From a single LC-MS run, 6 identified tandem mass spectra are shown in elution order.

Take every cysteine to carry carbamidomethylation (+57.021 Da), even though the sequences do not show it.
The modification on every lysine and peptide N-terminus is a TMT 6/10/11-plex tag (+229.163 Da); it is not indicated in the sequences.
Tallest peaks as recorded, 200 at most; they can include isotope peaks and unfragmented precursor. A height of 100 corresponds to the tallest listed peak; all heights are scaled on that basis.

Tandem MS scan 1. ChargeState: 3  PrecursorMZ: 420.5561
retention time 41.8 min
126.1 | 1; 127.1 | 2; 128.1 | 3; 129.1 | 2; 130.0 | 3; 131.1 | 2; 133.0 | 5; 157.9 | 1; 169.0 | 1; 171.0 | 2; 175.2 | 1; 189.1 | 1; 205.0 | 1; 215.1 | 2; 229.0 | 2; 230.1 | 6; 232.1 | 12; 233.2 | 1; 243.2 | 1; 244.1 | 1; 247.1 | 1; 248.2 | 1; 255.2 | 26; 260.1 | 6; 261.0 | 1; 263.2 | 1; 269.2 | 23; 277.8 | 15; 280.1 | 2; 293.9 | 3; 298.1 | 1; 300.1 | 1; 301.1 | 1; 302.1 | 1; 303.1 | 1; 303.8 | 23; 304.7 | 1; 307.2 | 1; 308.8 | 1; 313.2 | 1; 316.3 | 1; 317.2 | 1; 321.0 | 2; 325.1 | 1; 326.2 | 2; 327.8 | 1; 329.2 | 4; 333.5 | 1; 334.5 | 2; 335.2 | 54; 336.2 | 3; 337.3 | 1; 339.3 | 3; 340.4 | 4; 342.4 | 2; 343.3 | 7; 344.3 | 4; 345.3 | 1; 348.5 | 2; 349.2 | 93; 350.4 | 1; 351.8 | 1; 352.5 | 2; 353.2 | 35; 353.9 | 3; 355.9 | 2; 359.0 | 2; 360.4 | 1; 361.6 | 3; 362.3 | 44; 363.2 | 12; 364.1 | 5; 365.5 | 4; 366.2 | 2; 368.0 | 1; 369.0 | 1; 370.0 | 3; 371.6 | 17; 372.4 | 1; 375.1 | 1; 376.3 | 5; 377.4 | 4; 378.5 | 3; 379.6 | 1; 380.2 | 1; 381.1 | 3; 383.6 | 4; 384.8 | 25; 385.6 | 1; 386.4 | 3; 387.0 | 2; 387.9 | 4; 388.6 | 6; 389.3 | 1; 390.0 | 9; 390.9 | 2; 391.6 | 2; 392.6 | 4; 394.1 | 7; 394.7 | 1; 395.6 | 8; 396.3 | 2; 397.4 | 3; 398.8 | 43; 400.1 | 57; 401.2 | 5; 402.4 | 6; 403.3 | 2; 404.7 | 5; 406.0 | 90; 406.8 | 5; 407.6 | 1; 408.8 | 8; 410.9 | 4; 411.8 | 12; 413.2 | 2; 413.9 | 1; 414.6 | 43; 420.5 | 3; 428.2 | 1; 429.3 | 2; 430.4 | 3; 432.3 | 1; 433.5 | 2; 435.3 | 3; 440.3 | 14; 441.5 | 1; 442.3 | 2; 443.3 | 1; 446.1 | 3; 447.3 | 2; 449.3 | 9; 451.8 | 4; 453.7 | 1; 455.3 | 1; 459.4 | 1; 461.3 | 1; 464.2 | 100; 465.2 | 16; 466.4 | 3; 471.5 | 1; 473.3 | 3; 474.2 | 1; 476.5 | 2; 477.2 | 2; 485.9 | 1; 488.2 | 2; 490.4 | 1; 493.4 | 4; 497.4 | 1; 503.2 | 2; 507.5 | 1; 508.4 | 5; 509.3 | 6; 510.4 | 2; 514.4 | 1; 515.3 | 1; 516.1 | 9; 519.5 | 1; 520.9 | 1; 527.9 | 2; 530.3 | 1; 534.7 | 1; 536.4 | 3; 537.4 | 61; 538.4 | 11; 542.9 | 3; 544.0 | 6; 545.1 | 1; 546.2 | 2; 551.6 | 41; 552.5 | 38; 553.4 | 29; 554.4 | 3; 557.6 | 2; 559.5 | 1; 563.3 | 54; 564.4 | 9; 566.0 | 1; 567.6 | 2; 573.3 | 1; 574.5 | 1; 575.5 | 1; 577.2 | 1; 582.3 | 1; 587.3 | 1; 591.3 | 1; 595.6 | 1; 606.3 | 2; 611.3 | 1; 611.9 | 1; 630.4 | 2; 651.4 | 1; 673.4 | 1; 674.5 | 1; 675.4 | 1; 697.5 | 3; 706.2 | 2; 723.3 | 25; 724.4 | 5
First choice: LGHCVTMGR (confidence 0.99)
Precursor error: -1.0 ppm; Species: Mus musculus
Assigned peaks: 232.1 = y2 | 269.2 = b3++ | 343.3 = b1 | 349.2 = b4++ | 362.3 = y6++ | 363.2 = y3 | 398.8 = b5++ | 414.6 = precursor-H2O+++ | 440.3 = b6-H2O++ | 449.3 = b6++ | 464.2 = y4 | 465.2 = y4 isotope | 509.3 = a3 | 537.4 = b3 | 538.4 = b3 isotope | 563.3 = y5 | 564.4 = y5 isotope | 723.3 = y6 | 724.4 = y6 isotope

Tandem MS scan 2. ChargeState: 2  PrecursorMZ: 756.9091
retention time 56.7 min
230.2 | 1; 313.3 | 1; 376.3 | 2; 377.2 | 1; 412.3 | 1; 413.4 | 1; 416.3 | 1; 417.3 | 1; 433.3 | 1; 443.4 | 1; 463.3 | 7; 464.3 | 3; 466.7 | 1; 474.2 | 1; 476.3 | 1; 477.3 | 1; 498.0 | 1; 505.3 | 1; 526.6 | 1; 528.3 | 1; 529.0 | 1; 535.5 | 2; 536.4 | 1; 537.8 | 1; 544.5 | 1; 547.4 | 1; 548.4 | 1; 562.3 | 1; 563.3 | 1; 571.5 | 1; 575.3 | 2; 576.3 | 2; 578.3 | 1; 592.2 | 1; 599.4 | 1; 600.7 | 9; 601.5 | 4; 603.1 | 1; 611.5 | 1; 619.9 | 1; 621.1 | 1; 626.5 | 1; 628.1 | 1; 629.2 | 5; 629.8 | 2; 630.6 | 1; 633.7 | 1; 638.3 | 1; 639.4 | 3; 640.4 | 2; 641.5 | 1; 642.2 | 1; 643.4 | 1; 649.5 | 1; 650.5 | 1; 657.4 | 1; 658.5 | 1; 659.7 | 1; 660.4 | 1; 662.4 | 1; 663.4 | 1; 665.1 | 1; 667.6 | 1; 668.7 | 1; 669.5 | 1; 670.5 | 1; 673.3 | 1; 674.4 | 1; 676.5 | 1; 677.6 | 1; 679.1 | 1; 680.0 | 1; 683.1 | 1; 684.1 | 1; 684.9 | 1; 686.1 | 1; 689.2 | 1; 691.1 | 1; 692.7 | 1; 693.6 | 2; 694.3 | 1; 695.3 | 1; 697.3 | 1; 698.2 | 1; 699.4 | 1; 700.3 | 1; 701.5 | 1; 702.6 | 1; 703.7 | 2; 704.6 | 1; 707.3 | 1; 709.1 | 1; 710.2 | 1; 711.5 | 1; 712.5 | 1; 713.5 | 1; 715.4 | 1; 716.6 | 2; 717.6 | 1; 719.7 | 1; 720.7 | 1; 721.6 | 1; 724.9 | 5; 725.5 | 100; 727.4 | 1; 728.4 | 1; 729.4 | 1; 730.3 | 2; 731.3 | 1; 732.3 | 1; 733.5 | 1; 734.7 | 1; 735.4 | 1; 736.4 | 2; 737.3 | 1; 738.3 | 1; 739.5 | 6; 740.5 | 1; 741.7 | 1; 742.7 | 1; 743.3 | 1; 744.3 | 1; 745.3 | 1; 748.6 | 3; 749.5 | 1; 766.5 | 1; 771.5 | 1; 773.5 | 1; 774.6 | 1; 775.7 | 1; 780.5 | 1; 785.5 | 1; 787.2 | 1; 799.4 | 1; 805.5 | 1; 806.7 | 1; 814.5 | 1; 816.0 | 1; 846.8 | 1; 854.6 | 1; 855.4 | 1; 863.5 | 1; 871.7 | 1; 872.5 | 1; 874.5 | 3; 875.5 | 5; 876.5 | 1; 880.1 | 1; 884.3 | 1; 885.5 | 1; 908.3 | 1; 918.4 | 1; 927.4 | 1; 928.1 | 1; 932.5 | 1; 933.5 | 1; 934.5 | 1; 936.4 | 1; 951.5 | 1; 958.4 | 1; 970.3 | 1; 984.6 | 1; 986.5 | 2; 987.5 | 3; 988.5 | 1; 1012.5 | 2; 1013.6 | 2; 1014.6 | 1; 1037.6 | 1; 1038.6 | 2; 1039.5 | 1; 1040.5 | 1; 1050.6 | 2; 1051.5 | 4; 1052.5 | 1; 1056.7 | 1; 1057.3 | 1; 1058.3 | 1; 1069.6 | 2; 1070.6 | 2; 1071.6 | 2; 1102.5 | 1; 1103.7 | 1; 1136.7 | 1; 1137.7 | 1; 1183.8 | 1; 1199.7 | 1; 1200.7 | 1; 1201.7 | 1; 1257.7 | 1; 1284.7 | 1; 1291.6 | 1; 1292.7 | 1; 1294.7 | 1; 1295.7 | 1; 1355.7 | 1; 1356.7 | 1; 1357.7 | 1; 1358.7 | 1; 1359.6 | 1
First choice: M[Oxidation]VYPQADSK (confidence 0.90)
Precursor error: -1.5 ppm; Species: Mus musculus
Assigned peaks: 376.3 = y1 | 463.3 = y2 | 639.4 = b3 | 874.5 = y6

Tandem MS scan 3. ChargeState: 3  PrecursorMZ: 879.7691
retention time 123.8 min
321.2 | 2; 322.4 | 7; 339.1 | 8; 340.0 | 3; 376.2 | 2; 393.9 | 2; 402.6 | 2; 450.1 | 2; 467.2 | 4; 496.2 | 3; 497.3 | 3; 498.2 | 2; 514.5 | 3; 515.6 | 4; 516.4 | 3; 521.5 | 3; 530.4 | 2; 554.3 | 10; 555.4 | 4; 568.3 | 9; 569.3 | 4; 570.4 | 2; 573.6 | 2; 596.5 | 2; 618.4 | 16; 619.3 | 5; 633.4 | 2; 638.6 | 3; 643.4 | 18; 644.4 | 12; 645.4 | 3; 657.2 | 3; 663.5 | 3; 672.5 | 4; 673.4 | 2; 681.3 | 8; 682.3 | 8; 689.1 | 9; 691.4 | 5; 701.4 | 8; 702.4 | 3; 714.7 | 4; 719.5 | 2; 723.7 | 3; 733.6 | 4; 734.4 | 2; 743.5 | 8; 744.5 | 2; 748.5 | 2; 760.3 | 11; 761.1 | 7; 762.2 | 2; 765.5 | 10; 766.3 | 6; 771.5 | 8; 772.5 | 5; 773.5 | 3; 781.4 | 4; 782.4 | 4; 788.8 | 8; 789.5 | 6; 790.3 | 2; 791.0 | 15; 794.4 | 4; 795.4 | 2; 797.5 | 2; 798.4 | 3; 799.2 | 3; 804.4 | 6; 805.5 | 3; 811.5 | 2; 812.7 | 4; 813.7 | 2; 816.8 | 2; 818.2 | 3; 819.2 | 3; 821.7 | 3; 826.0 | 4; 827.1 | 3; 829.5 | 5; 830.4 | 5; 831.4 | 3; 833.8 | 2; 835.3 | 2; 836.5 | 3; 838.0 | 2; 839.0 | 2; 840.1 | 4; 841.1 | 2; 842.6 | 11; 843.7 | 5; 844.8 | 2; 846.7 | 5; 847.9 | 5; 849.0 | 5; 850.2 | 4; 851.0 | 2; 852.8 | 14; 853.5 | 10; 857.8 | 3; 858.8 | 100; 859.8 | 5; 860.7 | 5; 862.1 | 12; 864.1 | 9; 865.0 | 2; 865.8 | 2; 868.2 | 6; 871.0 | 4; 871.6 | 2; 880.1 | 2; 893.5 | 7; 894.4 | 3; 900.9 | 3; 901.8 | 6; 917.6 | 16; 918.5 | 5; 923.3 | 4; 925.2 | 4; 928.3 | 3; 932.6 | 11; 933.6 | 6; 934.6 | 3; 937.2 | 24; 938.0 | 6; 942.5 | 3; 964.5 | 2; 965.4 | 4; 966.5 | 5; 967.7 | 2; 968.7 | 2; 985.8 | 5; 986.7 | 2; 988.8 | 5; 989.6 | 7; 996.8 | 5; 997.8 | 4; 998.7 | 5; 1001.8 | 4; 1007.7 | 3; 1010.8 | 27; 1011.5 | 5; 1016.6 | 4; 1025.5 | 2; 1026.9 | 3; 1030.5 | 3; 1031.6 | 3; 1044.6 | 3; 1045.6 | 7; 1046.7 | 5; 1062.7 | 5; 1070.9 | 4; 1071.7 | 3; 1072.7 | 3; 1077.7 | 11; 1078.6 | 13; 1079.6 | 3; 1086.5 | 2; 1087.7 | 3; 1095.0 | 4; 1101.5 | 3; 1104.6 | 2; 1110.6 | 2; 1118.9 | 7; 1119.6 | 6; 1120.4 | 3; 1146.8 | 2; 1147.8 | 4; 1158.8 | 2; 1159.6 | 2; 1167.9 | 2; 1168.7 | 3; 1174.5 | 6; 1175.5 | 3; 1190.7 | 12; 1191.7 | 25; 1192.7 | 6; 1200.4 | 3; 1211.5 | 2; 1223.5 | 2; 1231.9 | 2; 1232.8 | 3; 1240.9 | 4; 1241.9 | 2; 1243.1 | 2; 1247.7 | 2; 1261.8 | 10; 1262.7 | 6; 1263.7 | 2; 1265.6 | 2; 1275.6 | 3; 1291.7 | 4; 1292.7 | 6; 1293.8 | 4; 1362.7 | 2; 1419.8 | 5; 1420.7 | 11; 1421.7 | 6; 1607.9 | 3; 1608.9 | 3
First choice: SICTLQITDTTGSHQFPAM[Oxidation]QR (confidence 0.99)
Precursor error: -1.3 ppm; Species: Mus musculus
Assigned peaks: 618.4 = y5 | 619.3 = y5 isotope | 689.1 = y12++ | 691.4 = b4 | 765.5 = y6 | 766.3 = y6 isotope | 853.5 = y15++ | 864.1 = b14-H2O++ | 893.5 = y7 | 894.4 = y7 isotope | 917.6 = y16++ | 932.6 = b6 | 933.6 = b6 isotope | 937.2 = b15++ | 1010.8 = b16++ | 1030.5 = y8 | 1045.6 = b7 | 1046.7 = b7 isotope | 1146.8 = b8 | 1261.8 = b9 | 1262.7 = b9 isotope | 1275.6 = y11 | 1362.7 = b10 | 1607.9 = b13 | 1608.9 = b13 isotope

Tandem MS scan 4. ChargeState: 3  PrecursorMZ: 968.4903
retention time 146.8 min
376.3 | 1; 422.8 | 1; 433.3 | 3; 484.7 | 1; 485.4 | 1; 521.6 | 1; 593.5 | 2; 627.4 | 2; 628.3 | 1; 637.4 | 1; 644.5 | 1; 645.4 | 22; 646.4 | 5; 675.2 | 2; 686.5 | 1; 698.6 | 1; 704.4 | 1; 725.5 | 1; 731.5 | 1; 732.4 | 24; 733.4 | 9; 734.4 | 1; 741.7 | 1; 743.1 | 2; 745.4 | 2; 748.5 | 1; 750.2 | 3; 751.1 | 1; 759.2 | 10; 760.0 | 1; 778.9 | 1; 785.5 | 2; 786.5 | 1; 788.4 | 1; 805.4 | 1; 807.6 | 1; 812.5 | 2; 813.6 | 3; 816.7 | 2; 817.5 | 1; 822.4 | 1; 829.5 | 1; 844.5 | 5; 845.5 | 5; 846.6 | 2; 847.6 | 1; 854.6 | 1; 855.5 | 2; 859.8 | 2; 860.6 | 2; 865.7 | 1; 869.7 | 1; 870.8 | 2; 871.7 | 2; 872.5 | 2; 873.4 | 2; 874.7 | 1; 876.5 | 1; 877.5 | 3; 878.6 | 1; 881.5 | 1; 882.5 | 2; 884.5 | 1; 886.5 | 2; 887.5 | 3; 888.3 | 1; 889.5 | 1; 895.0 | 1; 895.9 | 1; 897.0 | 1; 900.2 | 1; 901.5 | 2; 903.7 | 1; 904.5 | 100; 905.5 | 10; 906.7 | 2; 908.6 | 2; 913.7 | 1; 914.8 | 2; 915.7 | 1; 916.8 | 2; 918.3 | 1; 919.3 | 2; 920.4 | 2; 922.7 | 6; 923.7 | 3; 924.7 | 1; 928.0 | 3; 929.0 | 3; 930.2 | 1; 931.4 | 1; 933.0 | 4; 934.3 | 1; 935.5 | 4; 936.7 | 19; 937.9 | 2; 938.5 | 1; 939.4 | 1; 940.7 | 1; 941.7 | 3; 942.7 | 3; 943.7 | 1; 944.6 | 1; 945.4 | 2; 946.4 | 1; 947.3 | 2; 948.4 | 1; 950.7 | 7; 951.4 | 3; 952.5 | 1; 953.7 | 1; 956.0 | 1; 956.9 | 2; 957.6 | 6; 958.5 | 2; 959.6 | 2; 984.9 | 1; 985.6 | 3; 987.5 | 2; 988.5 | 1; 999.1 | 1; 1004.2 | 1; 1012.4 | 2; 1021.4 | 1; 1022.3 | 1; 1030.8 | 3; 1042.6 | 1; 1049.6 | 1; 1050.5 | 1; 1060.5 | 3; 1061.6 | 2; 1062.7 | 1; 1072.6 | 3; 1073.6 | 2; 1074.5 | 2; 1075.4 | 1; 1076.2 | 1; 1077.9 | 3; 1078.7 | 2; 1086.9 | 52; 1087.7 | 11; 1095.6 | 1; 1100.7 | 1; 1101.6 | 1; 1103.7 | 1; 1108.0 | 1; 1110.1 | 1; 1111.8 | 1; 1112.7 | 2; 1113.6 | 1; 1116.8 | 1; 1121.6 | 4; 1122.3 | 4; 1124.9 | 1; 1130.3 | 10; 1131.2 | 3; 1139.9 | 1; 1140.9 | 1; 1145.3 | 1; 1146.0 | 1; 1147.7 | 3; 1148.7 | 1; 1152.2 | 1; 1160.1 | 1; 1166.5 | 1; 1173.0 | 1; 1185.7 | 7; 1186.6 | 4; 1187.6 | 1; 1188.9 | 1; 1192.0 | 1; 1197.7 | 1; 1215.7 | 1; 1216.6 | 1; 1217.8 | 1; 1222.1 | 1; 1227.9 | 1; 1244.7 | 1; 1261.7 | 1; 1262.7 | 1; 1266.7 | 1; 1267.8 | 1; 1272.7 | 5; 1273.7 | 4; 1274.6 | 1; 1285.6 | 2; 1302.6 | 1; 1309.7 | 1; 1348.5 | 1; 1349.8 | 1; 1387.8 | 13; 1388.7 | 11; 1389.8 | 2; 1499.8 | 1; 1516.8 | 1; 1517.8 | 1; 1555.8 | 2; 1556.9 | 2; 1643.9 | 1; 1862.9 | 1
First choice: GSAGNEVIDLSDPASNSTNLSPDGK (confidence 0.99)
Precursor error: -2.4 ppm; Species: Mus musculus
Assigned peaks: 433.3 = y2 | 645.4 = y4 | 646.4 = y4 isotope | 732.4 = y5 | 733.4 = y5 isotope | 745.4 = b6 | 759.2 = y13++ | 816.7 = y14++ | 844.5 = b7 | 916.8 = y16++ | 922.7 = b17++ | 957.6 = b8 | 958.5 = b8 isotope | 959.6 = y7 | 1030.8 = y18++ | 1060.5 = y8 | 1061.6 = y8 isotope | 1072.6 = b9 | 1073.6 = b9 isotope | 1086.9 = b20++ | 1130.3 = b21++ | 1147.7 = y9 | 1148.7 = y9 isotope | 1185.7 = b10 | 1186.6 = b10 isotope | 1272.7 = b11 | 1273.7 = b11 isotope | 1387.8 = b12 | 1388.7 = b12 isotope | 1555.8 = b14 | 1556.9 = b14 isotope

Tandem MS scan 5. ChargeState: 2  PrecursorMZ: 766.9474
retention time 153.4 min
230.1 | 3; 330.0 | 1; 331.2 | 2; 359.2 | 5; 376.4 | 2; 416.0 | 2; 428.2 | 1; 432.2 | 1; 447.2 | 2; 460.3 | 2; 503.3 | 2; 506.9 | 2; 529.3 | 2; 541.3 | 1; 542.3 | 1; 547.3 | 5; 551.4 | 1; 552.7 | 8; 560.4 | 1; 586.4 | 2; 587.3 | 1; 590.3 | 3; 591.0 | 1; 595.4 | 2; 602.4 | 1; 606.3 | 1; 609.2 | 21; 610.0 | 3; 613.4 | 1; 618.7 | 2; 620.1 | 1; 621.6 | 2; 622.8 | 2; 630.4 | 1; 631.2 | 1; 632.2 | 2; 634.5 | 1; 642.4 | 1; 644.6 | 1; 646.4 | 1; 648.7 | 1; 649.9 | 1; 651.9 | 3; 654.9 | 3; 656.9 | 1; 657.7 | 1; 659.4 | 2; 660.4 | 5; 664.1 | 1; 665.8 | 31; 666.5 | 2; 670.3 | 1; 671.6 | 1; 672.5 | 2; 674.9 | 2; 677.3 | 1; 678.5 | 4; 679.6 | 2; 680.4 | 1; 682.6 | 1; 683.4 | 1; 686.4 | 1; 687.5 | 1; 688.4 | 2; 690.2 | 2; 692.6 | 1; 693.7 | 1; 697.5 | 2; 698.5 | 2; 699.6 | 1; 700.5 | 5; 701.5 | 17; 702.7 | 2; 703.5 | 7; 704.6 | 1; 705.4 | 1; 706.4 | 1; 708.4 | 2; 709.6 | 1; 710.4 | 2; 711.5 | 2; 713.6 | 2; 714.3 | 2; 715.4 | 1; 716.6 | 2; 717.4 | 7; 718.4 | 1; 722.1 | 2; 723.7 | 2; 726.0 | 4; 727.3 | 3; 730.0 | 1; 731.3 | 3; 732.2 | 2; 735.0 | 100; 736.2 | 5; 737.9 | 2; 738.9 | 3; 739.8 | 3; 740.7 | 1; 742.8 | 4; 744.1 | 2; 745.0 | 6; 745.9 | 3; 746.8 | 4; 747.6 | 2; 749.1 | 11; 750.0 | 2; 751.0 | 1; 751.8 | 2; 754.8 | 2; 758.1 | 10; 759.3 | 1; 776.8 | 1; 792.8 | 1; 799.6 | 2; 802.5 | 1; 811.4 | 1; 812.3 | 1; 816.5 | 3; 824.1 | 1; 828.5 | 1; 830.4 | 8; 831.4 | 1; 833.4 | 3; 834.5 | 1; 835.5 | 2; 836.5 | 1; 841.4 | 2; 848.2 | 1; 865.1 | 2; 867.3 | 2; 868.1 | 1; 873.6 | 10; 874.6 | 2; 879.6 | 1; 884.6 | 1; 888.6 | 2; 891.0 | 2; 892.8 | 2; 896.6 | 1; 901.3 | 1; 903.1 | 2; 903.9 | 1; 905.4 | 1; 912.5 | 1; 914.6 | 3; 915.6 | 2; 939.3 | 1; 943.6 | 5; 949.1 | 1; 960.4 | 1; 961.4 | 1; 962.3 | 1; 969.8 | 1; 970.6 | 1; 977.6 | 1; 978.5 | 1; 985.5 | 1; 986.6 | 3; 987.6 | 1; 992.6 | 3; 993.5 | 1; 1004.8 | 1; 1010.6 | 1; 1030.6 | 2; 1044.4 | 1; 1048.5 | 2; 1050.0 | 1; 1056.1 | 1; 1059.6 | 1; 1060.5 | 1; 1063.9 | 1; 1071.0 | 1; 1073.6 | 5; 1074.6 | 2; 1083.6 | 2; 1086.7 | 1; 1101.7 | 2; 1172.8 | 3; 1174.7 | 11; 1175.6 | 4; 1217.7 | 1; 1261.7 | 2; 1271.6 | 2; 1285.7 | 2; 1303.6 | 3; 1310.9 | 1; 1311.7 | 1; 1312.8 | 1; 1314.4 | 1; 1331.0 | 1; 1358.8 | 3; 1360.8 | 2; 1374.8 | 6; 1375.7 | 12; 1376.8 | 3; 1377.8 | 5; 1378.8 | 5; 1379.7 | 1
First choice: ETSIGILSAAVSR (confidence 0.99)
Precursor error: +1.9 ppm; Species: Mus musculus
Assigned peaks: 331.2 = a1 | 359.2 = b1 | 460.3 = b2 | 503.3 = y5 | 547.3 = b3 | 590.3 = y6 | 660.4 = b4 | 703.5 = y7 | 704.6 = y7 isotope | 717.4 = b5 | 718.4 = b5 isotope | 758.1 = precursor-H2O++ | 816.5 = y8 | 873.6 = y9 | 874.6 = y9 isotope | 943.6 = b7 | 986.6 = y10 | 987.6 = y10 isotope | 1030.6 = b8 | 1073.6 = y11 | 1074.6 = y11 isotope | 1083.6 = b9-H2O | 1172.8 = b10 | 1174.7 = y12 | 1175.6 = y12 isotope | 1358.8 = b12

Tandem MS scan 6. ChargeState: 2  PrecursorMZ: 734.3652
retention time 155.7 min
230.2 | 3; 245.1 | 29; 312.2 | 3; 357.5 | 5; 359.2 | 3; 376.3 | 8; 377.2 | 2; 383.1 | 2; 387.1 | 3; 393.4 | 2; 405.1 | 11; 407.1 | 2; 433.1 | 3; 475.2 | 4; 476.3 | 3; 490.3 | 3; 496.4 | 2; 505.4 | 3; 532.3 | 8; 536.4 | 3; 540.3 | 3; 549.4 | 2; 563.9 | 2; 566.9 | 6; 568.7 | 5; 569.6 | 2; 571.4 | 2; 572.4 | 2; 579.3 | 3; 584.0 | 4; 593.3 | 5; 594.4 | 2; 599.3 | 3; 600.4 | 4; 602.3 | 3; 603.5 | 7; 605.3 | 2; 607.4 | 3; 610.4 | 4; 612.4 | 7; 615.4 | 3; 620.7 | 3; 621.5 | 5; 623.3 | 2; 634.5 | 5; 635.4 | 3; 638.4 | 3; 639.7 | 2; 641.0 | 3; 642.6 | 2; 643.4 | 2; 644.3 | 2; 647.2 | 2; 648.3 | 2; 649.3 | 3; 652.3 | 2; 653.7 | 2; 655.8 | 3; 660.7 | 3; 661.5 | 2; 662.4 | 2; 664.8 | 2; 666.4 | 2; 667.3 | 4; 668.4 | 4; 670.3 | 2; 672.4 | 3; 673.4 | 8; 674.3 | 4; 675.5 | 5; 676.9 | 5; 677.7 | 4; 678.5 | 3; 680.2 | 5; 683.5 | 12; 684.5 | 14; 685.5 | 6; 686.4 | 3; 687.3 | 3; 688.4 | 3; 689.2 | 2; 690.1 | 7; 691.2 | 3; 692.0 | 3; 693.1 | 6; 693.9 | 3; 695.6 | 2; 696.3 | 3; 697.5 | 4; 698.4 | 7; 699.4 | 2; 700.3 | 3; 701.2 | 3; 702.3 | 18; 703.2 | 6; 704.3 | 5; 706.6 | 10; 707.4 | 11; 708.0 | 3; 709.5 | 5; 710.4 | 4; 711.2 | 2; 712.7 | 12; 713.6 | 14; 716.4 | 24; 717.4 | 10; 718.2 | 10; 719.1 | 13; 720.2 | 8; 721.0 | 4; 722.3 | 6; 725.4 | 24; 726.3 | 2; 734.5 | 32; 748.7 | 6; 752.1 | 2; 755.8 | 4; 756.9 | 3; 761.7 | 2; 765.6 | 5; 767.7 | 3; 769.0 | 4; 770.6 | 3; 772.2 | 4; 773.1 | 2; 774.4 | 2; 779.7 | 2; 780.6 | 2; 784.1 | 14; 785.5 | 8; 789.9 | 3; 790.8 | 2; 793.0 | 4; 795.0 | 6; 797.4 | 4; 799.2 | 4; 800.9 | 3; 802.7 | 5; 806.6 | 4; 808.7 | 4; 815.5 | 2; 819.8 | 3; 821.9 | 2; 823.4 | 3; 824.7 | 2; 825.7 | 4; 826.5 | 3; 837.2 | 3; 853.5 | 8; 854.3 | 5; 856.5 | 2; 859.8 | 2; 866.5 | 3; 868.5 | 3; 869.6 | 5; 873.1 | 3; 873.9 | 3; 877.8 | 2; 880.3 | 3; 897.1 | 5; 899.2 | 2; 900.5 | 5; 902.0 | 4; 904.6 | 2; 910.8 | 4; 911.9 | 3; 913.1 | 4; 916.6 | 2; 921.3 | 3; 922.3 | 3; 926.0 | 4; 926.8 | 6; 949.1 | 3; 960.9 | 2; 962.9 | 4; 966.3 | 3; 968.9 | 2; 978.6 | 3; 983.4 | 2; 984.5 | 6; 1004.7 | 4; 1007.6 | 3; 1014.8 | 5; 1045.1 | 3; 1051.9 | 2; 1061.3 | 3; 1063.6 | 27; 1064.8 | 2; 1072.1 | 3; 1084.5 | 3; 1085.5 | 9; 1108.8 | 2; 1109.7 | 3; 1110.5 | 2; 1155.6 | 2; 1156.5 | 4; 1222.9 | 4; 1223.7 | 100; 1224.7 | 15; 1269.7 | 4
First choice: EVLITDYCPE (confidence 0.99)
Precursor error: -0.5 ppm; Species: Mus musculus
Assigned peaks: 245.1 = y2 | 405.1 = y3 | 571.4 = b3 | 684.5 = b4 | 685.5 = b4 isotope | 725.4 = precursor-H2O++ | 785.5 = b5 | 1063.6 = b7 | 1064.8 = b7 isotope | 1223.7 = b8 | 1224.7 = b8 isotope

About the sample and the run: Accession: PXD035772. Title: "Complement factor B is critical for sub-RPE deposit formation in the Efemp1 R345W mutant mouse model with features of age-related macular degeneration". Species of origin: Mus musculus. Proteins were cut into peptides with trypsin. For these measurements the instrument was Orbitrap Fusion Lumos and fragmentation was done by CID. Fragment tolerance: 0.5 m/z.